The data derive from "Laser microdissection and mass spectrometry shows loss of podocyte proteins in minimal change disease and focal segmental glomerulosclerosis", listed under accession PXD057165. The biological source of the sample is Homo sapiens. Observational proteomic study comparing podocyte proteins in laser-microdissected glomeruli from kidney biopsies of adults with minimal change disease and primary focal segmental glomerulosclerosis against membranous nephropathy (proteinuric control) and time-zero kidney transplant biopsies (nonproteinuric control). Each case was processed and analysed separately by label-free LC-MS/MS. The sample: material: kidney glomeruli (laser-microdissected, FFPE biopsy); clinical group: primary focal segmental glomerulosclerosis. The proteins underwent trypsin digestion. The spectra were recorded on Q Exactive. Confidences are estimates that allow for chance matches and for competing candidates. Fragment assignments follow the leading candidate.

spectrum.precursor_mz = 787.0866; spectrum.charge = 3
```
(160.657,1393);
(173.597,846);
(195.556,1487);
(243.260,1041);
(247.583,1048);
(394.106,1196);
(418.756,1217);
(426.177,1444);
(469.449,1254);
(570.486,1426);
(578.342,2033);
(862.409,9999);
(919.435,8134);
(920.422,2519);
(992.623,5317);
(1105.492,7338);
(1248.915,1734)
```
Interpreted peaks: b10 2+ (578.342), y7 (862.409), y8 (919.435), b9 (992.623), y10 (1105.492)
Putative IDs:
#1 RIGQPTLLLYVDAGPETMTQR - 90%
PTMs: none
Precursor error: +0.6 ppm
Share of listed intensity explained: 66%
Source protein: Adenylate kinase isoenzyme 1 (AK1, P00568)
Stretches of unproven order: R1-L9, D12-A13, P15-R21